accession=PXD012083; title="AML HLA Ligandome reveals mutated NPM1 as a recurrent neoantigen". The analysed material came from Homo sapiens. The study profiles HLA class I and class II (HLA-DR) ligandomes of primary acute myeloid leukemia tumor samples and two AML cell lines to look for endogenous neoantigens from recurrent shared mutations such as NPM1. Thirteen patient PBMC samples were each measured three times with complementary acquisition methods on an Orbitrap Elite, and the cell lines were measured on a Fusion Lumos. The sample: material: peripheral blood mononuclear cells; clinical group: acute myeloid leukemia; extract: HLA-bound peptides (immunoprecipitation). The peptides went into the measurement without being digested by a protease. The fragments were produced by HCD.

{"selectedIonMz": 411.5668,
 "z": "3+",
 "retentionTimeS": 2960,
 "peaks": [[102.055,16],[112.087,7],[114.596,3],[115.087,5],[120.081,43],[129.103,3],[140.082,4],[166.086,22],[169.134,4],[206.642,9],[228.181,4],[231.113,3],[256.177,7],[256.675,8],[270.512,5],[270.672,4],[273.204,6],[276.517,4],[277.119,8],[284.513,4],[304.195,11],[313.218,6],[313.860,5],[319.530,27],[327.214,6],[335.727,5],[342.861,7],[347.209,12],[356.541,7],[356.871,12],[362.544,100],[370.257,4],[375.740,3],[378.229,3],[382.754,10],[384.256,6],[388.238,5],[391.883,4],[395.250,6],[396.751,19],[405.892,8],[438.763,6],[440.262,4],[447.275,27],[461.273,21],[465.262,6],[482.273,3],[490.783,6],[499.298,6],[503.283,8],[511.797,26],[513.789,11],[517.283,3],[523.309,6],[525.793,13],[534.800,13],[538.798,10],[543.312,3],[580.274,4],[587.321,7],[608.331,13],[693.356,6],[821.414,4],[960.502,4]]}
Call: RVRQLREEF (confidence 99%)
Mods: none
Molecular formula: C53H89N19O15
Theoretical neutral mass: 1231.6786 Da
Explained intensity: 35%
Bonds covered: 6 of 8
Precursor neutral mass: 1231.679 Da
Stretches of unproven order: R6-E8
Annotation: {"y1": 166.086, "y4": 580.274, "y5": 693.356, "y6": 821.414, "y8(2+)": 538.798, "b2": 256.177, "b3(2+)": 206.642, "b4(2+)": 270.672, "b5(2+)": 327.214, "y2-H2O": 277.119, "b2-NH3(2+)": 120.081, "b3-NH3": 395.250, "b4-NH3": 523.309, "b6-NH3(2+)": 396.751, "b7-NH3(2+)": 461.273, "b8-NH3(2+)": 525.793, "a2": 228.181, "p-NH3(3+)": 405.892, "immonium E": 102.055, "immonium R-NH3": 112.087}